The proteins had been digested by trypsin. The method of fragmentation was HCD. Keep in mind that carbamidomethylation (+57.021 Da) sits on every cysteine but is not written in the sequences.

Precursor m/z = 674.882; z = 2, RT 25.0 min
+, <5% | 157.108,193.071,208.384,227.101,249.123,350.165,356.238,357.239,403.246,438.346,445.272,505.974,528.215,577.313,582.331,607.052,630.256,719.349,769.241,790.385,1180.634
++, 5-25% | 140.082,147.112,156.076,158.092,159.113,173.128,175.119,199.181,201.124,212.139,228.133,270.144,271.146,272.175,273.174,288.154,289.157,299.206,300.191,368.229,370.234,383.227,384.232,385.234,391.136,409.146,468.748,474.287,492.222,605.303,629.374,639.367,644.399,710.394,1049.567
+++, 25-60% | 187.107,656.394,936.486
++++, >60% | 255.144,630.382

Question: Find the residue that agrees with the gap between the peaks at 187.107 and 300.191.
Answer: Observed difference: 113.084. Matching residue: leucine or isoleucine (L/I). Residue mass: 113.084.

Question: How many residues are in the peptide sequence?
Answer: It contains 12 residues.

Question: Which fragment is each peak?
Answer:
147.112: y1
159.113: a2
187.107: b2
201.124: y2-NH3
300.191: b3
445.272: y4
468.748: y8 2+
492.222: internal PEQH
582.331: y5
605.303: internal PEQHL
639.367: b6
710.394: y6
719.349: internal PEQHLN
936.486: y8
1049.567: y9

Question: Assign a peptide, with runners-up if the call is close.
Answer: SVILPEQHLNAK
Probability correct: 99%

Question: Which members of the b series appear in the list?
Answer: b2, b3 and b6.

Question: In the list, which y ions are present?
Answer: y1, y4, y5, y6, y8 and y9.

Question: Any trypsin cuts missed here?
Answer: The peptide contains none.